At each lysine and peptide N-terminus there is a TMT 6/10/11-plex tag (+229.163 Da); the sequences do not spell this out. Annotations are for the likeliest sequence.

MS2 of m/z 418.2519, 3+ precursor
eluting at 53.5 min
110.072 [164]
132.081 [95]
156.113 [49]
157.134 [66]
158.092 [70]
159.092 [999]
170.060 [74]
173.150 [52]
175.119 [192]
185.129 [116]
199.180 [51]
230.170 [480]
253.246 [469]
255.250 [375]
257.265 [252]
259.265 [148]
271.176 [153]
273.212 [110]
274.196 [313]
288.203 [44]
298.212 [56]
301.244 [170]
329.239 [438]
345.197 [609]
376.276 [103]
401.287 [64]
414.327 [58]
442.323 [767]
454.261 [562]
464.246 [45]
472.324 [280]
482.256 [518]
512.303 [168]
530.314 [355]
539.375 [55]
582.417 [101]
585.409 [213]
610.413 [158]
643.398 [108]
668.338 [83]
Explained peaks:
| m/z | ion |
|---|---|
| 175.119 | y1 |
| 288.203 | y2 |
| 401.287 | y3 |
| 472.324 | y4 |
| 585.409 | y5 |
| 345.197 | b1 |
| 482.256 | b2 |
| 668.338 | b3 |
| 158.092 | y1-NH3 |
| 271.176 | y2-NH3 |
| 464.246 | b2-H2O |
| 454.261 | a2 |
| 157.134 | internal-LA-CO |
| 185.129 | internal-LA |
| 298.212 | internal-LAL |
| 110.072 | imm. H |
| 159.092 | imm. W |
| 230.170 | tag ion |
What it could be: {"DHWLALIR": "confident"}
Mods: only the fixed ones | Formula: C56[13C]4H94N15[15N]O13 | Mass error: +3.8 ppm | Taxon: Pisum sativum | Observed mass: 1251.734 Da

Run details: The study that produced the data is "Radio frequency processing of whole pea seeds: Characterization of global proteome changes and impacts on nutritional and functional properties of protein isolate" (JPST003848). The analysed material came from Lathyrus oleraceus subsp. oleraceus. Recorded for this sample: material: seed protein isolate. The protease used was trypsin. Instrument: Q Exactive.